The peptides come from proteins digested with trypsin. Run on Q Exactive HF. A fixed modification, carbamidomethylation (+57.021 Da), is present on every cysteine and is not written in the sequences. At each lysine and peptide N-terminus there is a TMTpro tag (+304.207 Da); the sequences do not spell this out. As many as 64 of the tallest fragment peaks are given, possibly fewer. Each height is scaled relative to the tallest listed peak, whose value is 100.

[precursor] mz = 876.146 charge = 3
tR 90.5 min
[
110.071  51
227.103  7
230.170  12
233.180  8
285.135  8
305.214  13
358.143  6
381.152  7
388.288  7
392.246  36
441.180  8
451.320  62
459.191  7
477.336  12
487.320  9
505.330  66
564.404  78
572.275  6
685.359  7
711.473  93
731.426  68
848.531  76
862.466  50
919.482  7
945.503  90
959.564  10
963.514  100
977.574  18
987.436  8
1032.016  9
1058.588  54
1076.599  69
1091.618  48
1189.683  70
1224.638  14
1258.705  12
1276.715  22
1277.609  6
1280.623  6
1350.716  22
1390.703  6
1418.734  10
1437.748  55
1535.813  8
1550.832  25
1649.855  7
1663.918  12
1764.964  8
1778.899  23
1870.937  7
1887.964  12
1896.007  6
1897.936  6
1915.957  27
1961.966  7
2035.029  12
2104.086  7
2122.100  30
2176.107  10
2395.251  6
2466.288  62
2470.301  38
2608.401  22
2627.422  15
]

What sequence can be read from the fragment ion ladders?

The neutral mass is 2625.416 Da for the 3+ precursor at m/z 876.146.

y series | from C-terminus | start H2O + H+ (19.018):
y1 451.320: +432.302 = K(+304.21)
y2 564.404: +113.084 = L/I
y3 711.473: +147.069 = F
y4 848.531: +137.058 = H
y5 977.574: +129.043 = E
y6 1091.618: +114.044 = N
y8 1350.716: +259.098 = maybe C(+57.02) + V, or M + Q; order not shown
y9 1437.748: +87.032 = S
y10 1550.832: +113.084 = L/I
y11 1663.918: +113.086 = L/I
y12 1764.964: +101.046 = T
y13 1896.007: +131.043 = M
y15 2122.100: +226.093 = maybe E + P; order not shown
From: last y ion; to: whole peptide (MH+); difference: 504.32 = maybe L/I + S, or T + V, after taking off the terminal +304.21; order not shown

b ions in order from the N-terminus, measured from a proton (1.007):
b1 392.246: +391.239 = S with the terminal +304.21
b2 505.330: +113.084 = L/I
b4 731.426: +226.096 = maybe E + P; order not shown
b5 862.466: +131.040 = M
b6 963.514: +101.048 = T
b7 1076.599: +113.085 = L/I
b8 1189.683: +113.084 = L/I
b9 1276.715: +87.032 = S
b11 1535.813: +259.098 = maybe C(+57.02) + V, or M + Q; order not shown
b12 1649.855: +114.042 = N
b13 1778.899: +129.044 = E
b14 1915.957: +137.058 = H
b16 2176.107: +260.150 = maybe F + L/I; order not shown
Whole peptide (MH+, less water) minus the last b ion: 432.31 = K(+304.21)

Together the steps give SL(226.096 Da)MTLLS(259.098 Da)NEHFLK, with each open stretch written as its mass. L = Leu or Ile.

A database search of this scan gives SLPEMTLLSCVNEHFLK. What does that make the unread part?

- PE: calculated 226.095, observed 226.096
- C(cam)V: calculated 259.099, observed 259.098
Its calculated mass is 2625.416 Da, and the precursor gives 2625.416.

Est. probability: 99%
Fragment assignments:
y1: 451.32
y2: 564.40
y3: 711.47
y4: 848.53
y5: 977.57
y6: 1091.62
y8: 1350.72
y9: 1437.75
y10: 1550.83
y11: 1663.92
y12: 1764.96
y13: 1896.01
y15: 2122.10
b1: 392.25
b2: 505.33
b4: 731.43
b5: 862.47
b6: 963.51
b7: 1076.60
b8: 1189.68
b9: 1276.72
b11: 1535.81
b12: 1649.86
b13: 1778.90
b14: 1915.96
b15^2: 1032.02
b16: 2176.11
y5-H2O: 959.56
y15-H2O: 2104.09
b2-H2O: 487.32
b6-H2O: 945.50
b7-H2O: 1058.59
b9-H2O: 1258.71
b10-H2O: 1418.73
b14-H2O: 1897.94
a2: 477.34
a14: 1887.96
internal PE: 227.10
internal HF: 285.14
internal PEM: 358.14
internal NEH: 381.15
internal PEMT: 459.19
internal PEMTL: 572.28
internal PEMTLL: 685.36
imm. H: 110.07
whole tag: 305.21